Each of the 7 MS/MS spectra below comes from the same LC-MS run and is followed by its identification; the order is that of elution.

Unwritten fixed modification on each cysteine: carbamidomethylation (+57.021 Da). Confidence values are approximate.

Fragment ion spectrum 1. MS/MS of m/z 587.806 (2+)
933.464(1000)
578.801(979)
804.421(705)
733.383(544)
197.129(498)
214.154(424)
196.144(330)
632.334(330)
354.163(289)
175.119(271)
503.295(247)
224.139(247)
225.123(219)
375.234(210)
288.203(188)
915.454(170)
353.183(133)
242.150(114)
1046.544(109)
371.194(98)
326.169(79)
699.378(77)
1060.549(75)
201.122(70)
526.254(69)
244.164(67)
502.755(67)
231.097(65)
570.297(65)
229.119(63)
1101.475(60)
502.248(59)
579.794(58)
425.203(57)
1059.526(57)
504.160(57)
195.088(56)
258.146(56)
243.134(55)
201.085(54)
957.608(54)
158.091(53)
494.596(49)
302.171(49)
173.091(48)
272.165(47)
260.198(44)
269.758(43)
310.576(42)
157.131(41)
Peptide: QLEATEQSIR
Estimated confidence: confident
Monoisotopic mass: 1173.5990 Da
Bond coverage: 9 of 9
Protein: Chaperone protein ClpB (clpB, O67588)
Peaks accounted for: 158.091 y1-NH3; 173.091 internal AT; 175.119 y1; 201.085 internal EA; 201.122 internal SI; 214.154 a2; 224.139 b2-H2O; 225.123 b2-NH3; 231.097 internal TE; 242.150 b2; 243.134 internal LE; 288.203 y2; 353.183 b3-H2O; 354.163 b3-NH3; 371.194 b3; 375.234 y3; 425.203 b4-NH3; 503.295 y4; 526.254 b5-NH3; 578.801 p-H2O^2; 632.334 y5; 733.383 y6; 804.421 y7; 915.454 y8-H2O; 933.464 y8; 1046.544 y9

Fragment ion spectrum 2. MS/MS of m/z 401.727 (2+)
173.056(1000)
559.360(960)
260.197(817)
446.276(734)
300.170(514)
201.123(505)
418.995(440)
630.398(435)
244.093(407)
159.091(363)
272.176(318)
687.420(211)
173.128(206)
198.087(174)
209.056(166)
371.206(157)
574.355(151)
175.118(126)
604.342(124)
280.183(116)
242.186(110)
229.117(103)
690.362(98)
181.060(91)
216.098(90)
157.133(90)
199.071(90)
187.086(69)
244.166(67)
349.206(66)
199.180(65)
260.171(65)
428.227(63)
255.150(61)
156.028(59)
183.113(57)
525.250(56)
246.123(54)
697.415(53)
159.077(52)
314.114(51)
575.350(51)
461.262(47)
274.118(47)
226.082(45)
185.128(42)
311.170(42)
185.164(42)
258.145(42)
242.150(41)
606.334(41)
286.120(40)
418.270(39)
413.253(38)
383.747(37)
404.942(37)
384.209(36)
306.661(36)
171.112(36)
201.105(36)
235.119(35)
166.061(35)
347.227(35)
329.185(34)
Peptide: DGALWLK
Estimated confidence: confident
Monoisotopic mass: 801.4385 Da
Bond coverage: 5 of 6
Protein: Arginine--tRNA ligase (argS, O67068)
Peaks accounted for: 157.133 internal AL-CO; 159.091 imm(W); 173.056 b2; 185.128 internal AL; 216.098 a3; 226.082 b3-H2O; 242.150 internal GAL; 242.186 y2-H2O; 244.093 b3; 260.197 y2; 272.176 internal LW-CO; 280.183 y4^2; 300.170 internal LW; 371.206 internal ALW; 413.253 internal LWL; 428.227 internal GALW; 446.276 y3; 525.250 b5-H2O; 559.360 y4; 630.398 y5; 687.420 y6

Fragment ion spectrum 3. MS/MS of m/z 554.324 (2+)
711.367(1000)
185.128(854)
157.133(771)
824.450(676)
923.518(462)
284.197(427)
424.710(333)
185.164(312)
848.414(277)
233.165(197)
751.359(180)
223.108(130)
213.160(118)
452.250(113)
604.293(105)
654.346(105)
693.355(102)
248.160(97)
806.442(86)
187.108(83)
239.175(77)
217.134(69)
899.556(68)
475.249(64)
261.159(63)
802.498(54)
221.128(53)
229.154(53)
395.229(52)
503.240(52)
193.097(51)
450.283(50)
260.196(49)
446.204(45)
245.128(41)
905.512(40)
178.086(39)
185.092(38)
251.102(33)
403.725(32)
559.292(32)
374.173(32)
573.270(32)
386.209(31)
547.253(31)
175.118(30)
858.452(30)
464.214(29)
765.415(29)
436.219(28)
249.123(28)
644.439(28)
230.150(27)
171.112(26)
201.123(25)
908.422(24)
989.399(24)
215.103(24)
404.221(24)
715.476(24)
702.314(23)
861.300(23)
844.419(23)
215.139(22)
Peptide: AIVIGTTGFTK
Estimated confidence: confident
Monoisotopic mass: 1106.6336 Da
Bond coverage: 7 of 10
Protein: 4-hydroxy-tetrahydrodipicolinate reductase (dapB, O67061)
Peaks accounted for: 157.133 a2; 171.112 internal IG; 185.128 b2; 185.164 internal IV-CO; 213.160 internal IV; 221.128 internal FT-CO; 230.150 y2-H2O; 248.160 y2; 249.123 internal FT; 284.197 b3; 395.229 y3; 403.725 y8-H2O^2; 452.250 y4; 654.346 y6; 693.355 y7-H2O; 711.367 y7; 806.442 y8-H2O; 824.450 y8; 905.512 y9-H2O; 923.518 y9

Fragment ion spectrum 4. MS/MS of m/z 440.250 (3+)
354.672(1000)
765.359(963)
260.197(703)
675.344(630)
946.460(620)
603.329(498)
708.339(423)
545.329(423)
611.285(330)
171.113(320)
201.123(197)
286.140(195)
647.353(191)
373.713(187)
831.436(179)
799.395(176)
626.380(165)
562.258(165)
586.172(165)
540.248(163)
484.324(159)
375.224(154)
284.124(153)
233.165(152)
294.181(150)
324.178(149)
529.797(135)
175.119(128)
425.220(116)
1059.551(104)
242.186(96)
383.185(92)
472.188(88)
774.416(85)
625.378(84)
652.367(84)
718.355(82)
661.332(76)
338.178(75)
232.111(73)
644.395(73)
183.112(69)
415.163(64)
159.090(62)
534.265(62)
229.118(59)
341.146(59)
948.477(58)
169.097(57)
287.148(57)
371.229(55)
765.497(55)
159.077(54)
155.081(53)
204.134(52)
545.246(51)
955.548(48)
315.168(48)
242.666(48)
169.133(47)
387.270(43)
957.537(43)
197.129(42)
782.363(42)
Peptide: LFREEVGLDIK
Estimated confidence: confident
Monoisotopic mass: 1317.7293 Da
Bond coverage: 7 of 10
Protein: Uncharacterized protein aq_616 (aq_616, O66868)
Peaks accounted for: 233.165 a2; 242.186 y2-H2O; 260.197 y2; 286.140 internal EVG; 338.178 b5^2; 375.224 y3; 529.797 y9^2; 545.329 y5; 562.258 internal FREE; 603.329 y10^2; 626.380 y6-H2O; 644.395 y6; 647.353 a5; 675.344 b5; 774.416 b6; 831.436 b7; 1059.551 b9

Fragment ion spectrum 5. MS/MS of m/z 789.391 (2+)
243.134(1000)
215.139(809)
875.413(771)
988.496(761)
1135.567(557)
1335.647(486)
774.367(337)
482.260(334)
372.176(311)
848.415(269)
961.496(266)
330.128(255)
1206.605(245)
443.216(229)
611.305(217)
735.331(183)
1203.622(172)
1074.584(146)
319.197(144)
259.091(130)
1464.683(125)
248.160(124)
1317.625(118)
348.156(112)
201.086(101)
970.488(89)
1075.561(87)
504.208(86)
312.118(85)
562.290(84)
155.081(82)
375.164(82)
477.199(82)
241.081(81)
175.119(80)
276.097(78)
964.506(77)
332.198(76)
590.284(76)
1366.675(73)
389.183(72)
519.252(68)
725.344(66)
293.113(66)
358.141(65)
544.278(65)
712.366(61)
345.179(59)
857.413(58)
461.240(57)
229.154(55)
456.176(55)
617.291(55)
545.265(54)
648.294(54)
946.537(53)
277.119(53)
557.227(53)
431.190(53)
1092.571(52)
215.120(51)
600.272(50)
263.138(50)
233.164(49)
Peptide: IEEAFLTYEYATK
Estimated confidence: confident
Monoisotopic mass: 1576.7661 Da
Bond coverage: 11 of 12
Protein: Probable inorganic carbon transporter subunit DabA (dabA, O67026)
Peaks accounted for: 201.086 internal EA; 215.139 a2; 241.081 internal EE-H2O; 243.134 b2; 248.160 y2; 259.091 internal EE; 293.113 internal YE; 312.118 internal EEA-H2O; 319.197 y3; 330.128 internal EEA; 332.198 internal AFL; 348.156 internal EAF; 372.176 b3; 443.216 b4; 456.176 internal YEY; 461.240 internal EAFL; 477.199 internal EEAF; 482.260 y4; 557.227 internal TYEY; 562.290 a5; 590.284 b5; 611.305 y5; 774.367 y6; 875.413 y7; 970.488 y8-H2O; 988.496 y8; 1135.567 y9; 1206.605 y10; 1317.625 y11-H2O; 1335.647 y11; 1464.683 y12

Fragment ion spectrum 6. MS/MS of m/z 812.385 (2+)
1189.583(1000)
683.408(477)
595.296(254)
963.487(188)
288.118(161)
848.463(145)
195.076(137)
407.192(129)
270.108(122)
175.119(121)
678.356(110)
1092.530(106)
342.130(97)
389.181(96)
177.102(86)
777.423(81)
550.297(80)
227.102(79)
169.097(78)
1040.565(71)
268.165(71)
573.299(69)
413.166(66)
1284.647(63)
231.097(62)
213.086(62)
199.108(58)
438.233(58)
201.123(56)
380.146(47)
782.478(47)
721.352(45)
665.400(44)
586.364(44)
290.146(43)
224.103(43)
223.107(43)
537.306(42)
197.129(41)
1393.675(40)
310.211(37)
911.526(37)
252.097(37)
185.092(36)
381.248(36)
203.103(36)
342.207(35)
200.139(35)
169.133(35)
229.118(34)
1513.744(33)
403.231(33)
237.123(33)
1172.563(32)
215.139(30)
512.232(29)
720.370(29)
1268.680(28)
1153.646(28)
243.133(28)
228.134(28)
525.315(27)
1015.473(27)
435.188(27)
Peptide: ETGFPEDAVQFIDR
Estimated confidence: confident
Monoisotopic mass: 1622.7577 Da
Bond coverage: 12 of 13
Protein: Gamma-glutamyl phosphate reductase (proA, O67166)
Peaks accounted for: 175.119 y1; 199.108 internal PE-CO; 200.139 internal VQ-CO; 201.123 internal ID-CO; 203.103 a2; 213.086 b2-H2O; 227.102 internal PE; 228.134 internal VQ; 229.118 internal ID; 231.097 b2; 270.108 b3-H2O; 288.118 b3; 290.146 y2; 342.130 internal PED; 403.231 y3; 407.192 a4; 413.166 internal PEDA; 435.188 b4; 512.232 internal PEDAV; 550.297 y4; 595.296 y10^2; 678.356 y5; 777.423 y6; 848.463 y7; 963.487 y8; 1092.530 y9; 1172.563 y10-NH3; 1189.583 y10; 1393.675 y12
Probably mixed in: APVLTLSLEGGMDIEEVPPDKVK, 3+, precursor 813.10. Ions: 169.097 b2; 268.165 b3; 381.248 b4; 683.408 y6; 782.478 y7; 1040.565 y9; 1153.646 y10; 1268.680 y11; 1284.647 b13

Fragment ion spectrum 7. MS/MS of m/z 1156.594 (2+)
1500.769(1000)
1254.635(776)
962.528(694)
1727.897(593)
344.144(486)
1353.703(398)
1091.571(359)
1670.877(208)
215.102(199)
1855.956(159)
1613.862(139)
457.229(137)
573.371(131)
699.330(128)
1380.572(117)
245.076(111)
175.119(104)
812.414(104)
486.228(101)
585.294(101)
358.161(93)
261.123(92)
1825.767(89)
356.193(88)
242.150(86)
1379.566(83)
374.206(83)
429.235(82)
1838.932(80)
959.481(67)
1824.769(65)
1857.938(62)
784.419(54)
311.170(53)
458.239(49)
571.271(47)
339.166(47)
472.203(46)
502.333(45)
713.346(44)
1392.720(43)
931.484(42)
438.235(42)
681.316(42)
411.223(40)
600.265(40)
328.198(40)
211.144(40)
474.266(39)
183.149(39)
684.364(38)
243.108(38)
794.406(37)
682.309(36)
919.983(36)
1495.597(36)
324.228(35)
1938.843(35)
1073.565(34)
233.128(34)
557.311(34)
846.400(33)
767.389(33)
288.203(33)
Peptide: VDEIQGGIFVYEPYEATLLR
Estimated confidence: confident
Monoisotopic mass: 2311.1736 Da
Bond coverage: 15 of 19
Protein: histidine kinase (aq_1825, O67686)
Peaks accounted for: 175.119 y1; 215.102 b2; 233.128 internal PY-CO; 242.150 internal IQ; 243.108 internal QGG; 245.076 internal DE; 261.123 internal PY; 288.203 y2; 344.144 b3; 356.193 internal IQGG; 358.161 internal DEI; 429.235 a4; 457.229 b4; 502.333 y4; 573.371 y5; 681.316 b7-H2O; 682.309 b7-NH3; 699.330 b7; 784.419 a8; 794.406 b8-H2O; 812.414 b8; 931.484 a9; 959.481 b9; 962.528 y8; 1073.565 y9-H2O; 1091.571 y9; 1254.635 y10; 1353.703 y11; 1500.769 y12; 1613.862 y13; 1670.877 y14; 1727.897 y15; 1838.932 y16-NH3; 1855.956 y16

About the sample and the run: The sample is from Aquifex aeolicus. Sample conditions: strain: VF5; material: cells; medium: SME mineral medium with thiosulfate under H2/CO2; time: late exponential phase; extract: total protein extract (5% SDS), S-Trap digestion. Proteolysis: trypsin. Which instrument and fragmentation? Q Exactive and HCD.